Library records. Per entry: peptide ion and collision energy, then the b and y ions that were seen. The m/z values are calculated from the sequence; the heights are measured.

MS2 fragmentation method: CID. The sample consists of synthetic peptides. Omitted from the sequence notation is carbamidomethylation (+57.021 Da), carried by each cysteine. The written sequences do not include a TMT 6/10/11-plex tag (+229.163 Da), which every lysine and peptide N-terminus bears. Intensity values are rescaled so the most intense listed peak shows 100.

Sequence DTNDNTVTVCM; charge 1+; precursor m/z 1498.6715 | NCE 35
- 446.245   2% = b2
- 560.288   8% = b3
- 675.315   100% = b4
- 789.358   27% = b5
- 890.405   52% = b6
- 989.474   88% = b7
- 1090.521   71% = b8
- 1154.482   10% = y10
- 1189.590   81% = b9
- 1349.620   41% = b10

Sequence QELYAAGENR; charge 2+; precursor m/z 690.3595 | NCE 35
- 289.162   66% = y2
- 358.229   34% = b1
- 418.204   11% = y3
- 447.227   5% = y8^2
- 475.226   21% = y4
- 487.271   73% = b2
- 511.749   6% = y9^2
- 546.263   25% = y5
- 600.355   66% = b3
- 617.300   49% = y6
- 763.419   63% = b4
- 780.363   42% = y7
- 834.456   60% = b5
- 893.448   55% = y8
- 905.493   50% = b6
- 962.514   18% = b7
- 1022.490   48% = y9
- 1091.557   100% = b8
- 1205.600   26% = b9

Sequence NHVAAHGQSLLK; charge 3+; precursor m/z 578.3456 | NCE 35
- 188.642   1% = y1^2
- 241.140   2% = b2^2
- 245.184   8% = y2^2
- 290.674   3% = b3^2
- 326.192   15% = b4^2
- 344.213   10% = b1
- 345.242   6% = y4^2
- 361.711   10% = b5^2
- 376.276   62% = y1
- 409.271   4% = y5^2
- 430.240   52% = b6^2
- 437.782   3% = y6^2
- 458.751   42% = b7^2
- 481.272   23% = b2
- 489.360   100% = y2
- 506.311   57% = y7^2
- 522.780   69% = b8^2
- 541.830   27% = y8^2
- 566.296   36% = b9^2
- 580.340   3% = b3
- 602.444   41% = y3
- 622.839   30% = b10^2
- 626.882   11% = y10^2
- 651.378   44% = b4
- 679.381   34% = b11^2
- 689.476   86% = y4
- 695.412   9% = y11^2
- 722.415   86% = b5
- 817.534   20% = y5
- 859.474   13% = b6
- 874.556   75% = y6
- 916.495   3% = b7
- 1011.615   3% = y7
- 1082.652   2% = y8
- 1153.689   1% = y9

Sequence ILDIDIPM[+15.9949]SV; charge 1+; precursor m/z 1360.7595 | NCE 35
- 449.206   1% = y4
- 456.338   2% = b2
- 571.365   18% = b3
- 684.449   8% = b4
- 799.476   85% = b5
- 912.560   100% = b6
- 1009.613   2% = b7
- 1156.649   3% = b8
- 1243.681   4% = b9

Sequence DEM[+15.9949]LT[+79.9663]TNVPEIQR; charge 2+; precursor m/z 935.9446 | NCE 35
- 345.197   2% = b1
- 416.262   3% = y3
- 474.240   2% = b2
- 545.304   2% = y4
- 621.275   1% = b3
- 625.811   2% = y10^2
- 642.357   22% = y5
- 734.359   2% = b4
- 741.425   5% = y6
- 855.468   100% = y7
- 956.516   17% = y8
- 1130.464   2% = b7
- 1229.532   11% = b8